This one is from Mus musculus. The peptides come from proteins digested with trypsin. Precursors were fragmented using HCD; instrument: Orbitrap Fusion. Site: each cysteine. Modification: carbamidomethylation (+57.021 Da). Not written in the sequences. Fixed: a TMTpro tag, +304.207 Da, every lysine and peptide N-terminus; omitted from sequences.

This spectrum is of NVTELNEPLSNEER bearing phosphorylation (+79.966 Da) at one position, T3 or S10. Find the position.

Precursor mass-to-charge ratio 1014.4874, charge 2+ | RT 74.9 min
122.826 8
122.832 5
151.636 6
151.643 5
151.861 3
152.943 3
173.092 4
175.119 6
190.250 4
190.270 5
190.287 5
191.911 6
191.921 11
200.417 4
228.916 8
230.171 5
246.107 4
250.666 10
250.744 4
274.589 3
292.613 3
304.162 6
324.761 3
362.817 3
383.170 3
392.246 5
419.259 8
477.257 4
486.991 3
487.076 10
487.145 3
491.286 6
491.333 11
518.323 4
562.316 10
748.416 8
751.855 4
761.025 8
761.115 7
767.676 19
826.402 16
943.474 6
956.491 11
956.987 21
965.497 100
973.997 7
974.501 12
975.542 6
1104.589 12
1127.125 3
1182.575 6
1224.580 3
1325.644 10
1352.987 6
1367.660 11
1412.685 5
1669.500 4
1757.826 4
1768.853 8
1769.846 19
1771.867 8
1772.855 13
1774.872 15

S10 is the site: NVTELNEPLS(ph)NEER. The evidence from b4 at 748.416, b6 at 975.542 and b7 at 1104.589 fits S10 and not T3.

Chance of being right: 0.99
Explained peaks:
mz,ion
175.12,y1
304.16,y2
419.26,b1
518.32,b2
748.42,b4
826.40,y7-H3PO4
965.50,p-H3PO4++
975.54,b6
1104.59,b7
1182.58,y10-H3PO4